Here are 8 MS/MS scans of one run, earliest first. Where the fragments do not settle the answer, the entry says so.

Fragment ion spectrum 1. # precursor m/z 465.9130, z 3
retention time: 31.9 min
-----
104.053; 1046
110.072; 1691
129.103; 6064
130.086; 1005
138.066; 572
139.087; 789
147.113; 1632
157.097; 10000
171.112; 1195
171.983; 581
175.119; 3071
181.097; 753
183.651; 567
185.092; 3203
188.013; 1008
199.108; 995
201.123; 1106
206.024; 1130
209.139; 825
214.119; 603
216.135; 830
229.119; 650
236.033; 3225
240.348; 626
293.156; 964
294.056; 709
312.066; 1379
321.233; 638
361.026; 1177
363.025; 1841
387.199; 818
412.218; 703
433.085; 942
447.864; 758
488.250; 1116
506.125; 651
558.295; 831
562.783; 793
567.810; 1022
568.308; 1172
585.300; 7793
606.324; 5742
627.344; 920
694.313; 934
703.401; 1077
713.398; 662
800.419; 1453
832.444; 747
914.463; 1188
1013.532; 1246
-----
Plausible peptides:
* SPPTVNSKPTPDR (secure)
Error: +1.3 ppm
Bond coverage: 9 of 12
Neutral mass: 1394.717 Da
Explained peaks: a2 (157.097); y5 (585.300); y11^2+ (606.324); b2 (185.092); y1 (175.119); y7 (800.419); y9 (1013.532); internal PT-CO (171.112); y8 (914.463); y4 (488.250); internal TV (201.123); internal PT (199.108); y5^2+ (293.156); internal PTVNSK (627.344); internal SK (216.135); y3 (387.199); internal PT-H2O (181.097); internal PTVN (412.218); y6 (713.398); internal VN (214.119)

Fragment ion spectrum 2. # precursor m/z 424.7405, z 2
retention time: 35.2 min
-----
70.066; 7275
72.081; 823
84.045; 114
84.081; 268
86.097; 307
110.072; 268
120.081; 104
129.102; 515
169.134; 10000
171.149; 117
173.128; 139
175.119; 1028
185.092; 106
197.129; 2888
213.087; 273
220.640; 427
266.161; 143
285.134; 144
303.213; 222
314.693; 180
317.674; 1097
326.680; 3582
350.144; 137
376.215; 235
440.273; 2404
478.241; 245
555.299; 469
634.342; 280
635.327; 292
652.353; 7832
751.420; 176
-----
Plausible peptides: unidentified
Neutral mass: 847.466 Da

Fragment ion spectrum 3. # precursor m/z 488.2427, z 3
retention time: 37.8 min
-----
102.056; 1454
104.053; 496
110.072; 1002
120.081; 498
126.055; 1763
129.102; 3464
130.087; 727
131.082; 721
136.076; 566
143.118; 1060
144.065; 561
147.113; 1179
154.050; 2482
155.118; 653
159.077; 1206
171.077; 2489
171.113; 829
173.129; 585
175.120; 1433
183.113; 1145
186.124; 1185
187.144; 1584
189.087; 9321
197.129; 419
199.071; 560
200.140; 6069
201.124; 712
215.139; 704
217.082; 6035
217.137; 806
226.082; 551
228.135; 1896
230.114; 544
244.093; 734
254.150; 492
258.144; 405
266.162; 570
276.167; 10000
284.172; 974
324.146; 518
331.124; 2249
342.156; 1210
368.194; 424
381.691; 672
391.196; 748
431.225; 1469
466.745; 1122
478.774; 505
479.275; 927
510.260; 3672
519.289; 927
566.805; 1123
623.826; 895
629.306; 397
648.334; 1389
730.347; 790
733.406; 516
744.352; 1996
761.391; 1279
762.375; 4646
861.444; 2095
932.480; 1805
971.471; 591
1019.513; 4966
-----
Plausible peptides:
* SENISAVNEKDTR (secure)
Error: +0.2 ppm
Bond coverage: 11 of 12
Neutral mass: 1461.706 Da
Explained peaks: y2 (276.167); a2 (189.087); internal NI-CO (200.140); b2 (217.082); y9 (1019.513); y6 (762.375); y9^2+ (510.260); b3 (331.124); y7 (861.444); internal NI (228.135); y8 (932.480); y7^2+ (431.225); imm E (102.056); y1 (175.120); y5 (648.334); internal SA (159.077); internal IS-H2O (183.113); y10^2+ (566.805); y8^2+ (466.745); internal AV-CO (143.118); y4 (519.289); y11^2+ (623.826); internal AV (171.113); y3 (391.196); internal EN (244.093); internal SA-CO (131.082); internal IS (201.124); y6^2+ (381.691); internal IS-CO (173.129); b2-H2O (199.071); internal EN-H2O (226.082); internal EK (258.144)

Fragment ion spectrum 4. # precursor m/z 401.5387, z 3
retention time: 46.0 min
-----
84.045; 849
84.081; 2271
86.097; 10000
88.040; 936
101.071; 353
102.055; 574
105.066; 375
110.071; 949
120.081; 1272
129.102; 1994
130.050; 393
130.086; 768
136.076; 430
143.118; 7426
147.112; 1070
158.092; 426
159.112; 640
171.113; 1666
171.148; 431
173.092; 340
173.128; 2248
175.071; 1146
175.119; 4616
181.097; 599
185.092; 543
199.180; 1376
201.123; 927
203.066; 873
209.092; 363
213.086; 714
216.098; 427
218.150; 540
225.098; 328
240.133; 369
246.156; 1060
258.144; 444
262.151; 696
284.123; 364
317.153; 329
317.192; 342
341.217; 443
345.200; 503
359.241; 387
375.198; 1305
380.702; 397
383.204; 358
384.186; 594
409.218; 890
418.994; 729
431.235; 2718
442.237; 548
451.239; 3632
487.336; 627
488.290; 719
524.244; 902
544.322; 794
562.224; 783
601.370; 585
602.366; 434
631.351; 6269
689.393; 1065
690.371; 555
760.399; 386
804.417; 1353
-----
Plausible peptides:
* DSVPDSDKLAR (secure)
Error: +0.3 ppm
Bond coverage: 9 of 10
Neutral mass: 1201.594 Da
Explained peaks: imm L/I (86.097); y1 (175.119); y8^2+ (451.239); imm K-NH3 (84.081); y7 (804.417); a2 (175.071); y6 (689.393); y2 (246.156); a1 (88.040); b2 (203.066); y4 (487.336); y8-H2O^2+ (442.237); y6^2+ (345.200); y5 (602.366); y1-NH3 (158.092); y3 (359.241); b3-H2O (284.123)
Probably co-isolated: GISINAAR (2+, m/z 401.23): b2 (171.113); b3 (258.144); y3 (317.192); y4 (431.235); y5 (544.322); y6 (631.351)

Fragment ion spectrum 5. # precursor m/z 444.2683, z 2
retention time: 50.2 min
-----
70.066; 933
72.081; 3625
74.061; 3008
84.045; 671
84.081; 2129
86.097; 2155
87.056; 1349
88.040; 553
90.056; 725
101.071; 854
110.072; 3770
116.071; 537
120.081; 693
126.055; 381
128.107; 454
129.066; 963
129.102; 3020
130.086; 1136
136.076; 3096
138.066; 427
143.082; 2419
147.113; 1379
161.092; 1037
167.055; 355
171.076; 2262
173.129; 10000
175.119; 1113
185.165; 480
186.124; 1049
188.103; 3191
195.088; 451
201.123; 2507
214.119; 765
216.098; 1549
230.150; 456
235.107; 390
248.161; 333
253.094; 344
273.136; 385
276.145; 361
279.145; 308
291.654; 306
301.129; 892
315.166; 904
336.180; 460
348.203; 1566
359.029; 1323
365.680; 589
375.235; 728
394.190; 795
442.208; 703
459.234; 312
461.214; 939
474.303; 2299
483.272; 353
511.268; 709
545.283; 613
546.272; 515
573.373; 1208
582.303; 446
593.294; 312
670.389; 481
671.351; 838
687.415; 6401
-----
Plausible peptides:
* TVNVVTVR (secure)
Error: -1.8 ppm
Bond coverage: 5 of 7
Neutral mass: 886.522 Da
Explained peaks: a2 (173.129); y6 (687.415); imm V (72.081); a1 (74.061); b2 (201.123); y4 (474.303); imm N (87.056); y5 (573.373); y1 (175.119); b3 (315.166); y3 (375.235); y6-NH3 (670.389)

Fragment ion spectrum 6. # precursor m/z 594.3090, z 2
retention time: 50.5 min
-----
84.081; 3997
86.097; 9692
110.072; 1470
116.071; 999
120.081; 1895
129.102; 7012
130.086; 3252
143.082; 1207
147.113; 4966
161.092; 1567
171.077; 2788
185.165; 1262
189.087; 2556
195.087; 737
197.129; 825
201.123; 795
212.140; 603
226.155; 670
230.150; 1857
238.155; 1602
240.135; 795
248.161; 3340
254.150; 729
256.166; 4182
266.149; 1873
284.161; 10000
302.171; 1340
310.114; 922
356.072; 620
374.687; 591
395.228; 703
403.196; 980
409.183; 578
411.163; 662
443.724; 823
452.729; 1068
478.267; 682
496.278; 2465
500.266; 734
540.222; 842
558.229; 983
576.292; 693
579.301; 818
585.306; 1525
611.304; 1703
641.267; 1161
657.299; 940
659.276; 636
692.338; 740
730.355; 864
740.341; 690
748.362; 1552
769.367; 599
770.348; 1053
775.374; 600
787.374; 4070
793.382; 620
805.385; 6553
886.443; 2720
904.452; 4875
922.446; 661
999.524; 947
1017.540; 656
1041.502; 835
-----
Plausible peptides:
* KQVGNYYSTK (favoured)
Neutral mass: 1186.603 Da
Explained peaks: y1-H2O (129.102); y1 (147.113); imm K-NH3 (84.081); y2 (248.161); y1-NH3 (130.086); y2-H2O (230.150); precursor-H2O^2+ (585.306); b9 (1041.502); b2-NH3 (240.135); b8-H2O (922.446); y6 (775.374)

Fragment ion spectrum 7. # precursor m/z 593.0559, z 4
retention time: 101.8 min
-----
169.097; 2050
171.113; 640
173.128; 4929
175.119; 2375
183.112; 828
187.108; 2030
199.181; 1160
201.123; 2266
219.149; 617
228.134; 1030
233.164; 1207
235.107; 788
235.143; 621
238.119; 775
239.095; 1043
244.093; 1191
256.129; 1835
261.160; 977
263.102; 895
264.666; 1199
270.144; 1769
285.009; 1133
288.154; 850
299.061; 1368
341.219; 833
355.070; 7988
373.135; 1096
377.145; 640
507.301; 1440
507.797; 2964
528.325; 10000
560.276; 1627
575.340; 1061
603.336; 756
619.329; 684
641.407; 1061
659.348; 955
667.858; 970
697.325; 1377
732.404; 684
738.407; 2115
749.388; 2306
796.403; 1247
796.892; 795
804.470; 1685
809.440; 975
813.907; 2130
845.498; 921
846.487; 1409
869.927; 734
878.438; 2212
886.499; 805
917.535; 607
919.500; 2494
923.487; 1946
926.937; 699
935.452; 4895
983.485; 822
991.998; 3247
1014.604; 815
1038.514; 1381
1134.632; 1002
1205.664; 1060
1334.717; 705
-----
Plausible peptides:
* VSSILNEEYEASKDYIPQKR (secure)
Error: +1.4 ppm
Bond coverage: 14 of 19
Neutral mass: 2368.194 Da
Explained peaks: y4 (528.325); internal SI-CO (173.128); y15^2+ (935.452); y16^2+ (991.998); y7 (919.500); y1 (175.119); y12^2+ (749.388); internal SI (201.123); y14^2+ (878.438); y13^2+ (813.907); b2-H2O (169.097); b2 (187.108); b3-H2O (256.129); internal SSI-H2O (270.144); y6 (804.470); y4^2+ (264.666); internal NE (244.093); internal NEE (373.135); y5 (641.407); y10 (1205.664); internal LN (228.134); y9 (1134.632); y11^2+ (667.858); y11-NH3^2+ (659.348); internal SSI (288.154); internal ILN (341.219); internal SI-H2O (183.112); y16-NH3^2+ (983.485); y10^2+ (603.336); y14-NH3^2+ (869.927); y11 (1334.717); y15-NH3^2+ (926.937)

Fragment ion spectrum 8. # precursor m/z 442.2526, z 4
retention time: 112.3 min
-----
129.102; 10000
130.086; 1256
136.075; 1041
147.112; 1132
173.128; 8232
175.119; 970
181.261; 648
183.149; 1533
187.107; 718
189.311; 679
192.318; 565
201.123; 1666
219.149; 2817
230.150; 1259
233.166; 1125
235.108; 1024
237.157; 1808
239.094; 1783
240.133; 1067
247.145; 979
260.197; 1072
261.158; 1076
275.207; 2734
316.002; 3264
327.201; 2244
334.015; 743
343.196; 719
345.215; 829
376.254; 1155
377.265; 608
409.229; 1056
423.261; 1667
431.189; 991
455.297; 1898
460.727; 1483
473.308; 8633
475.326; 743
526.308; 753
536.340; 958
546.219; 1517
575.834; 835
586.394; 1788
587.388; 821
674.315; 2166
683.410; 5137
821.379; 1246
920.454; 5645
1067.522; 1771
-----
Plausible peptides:
* FVKPAFDDFILPTKK (secure)
Error: -0.1 ppm
Bond coverage: 8 of 14
From protein: Uridine kinase-like protein 4 (UKL4, O65583)
Residues: 207-221
Neutral mass: 1764.981 Da
Explained peaks: y1-H2O (129.102); y4 (473.308); b8 (920.454); a2 (219.149); y2 (275.207); internal PTK (327.201); y4-H2O (455.297); y4^2+ (237.157); y5 (586.394); b9 (1067.522); internal PAFDD (546.219); b8^2+ (460.727); y1-NH3 (130.086); y3 (376.254); y1 (147.112); internal PAFD (431.189); b2 (247.145); b5-NH3 (526.308)

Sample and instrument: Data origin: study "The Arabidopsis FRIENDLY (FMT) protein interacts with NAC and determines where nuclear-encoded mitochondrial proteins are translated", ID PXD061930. Derived from Arabidopsis thaliana. Experimental condition: material: seedlings; time: 8 days growth, 6 h biotin labelling; medium: liquid medium; extract: streptavidin-purified biotinylated proteins, on-bead trypsin digest. The digesting enzyme was trypsin. The mass spectrometer was Q Exactive Plus.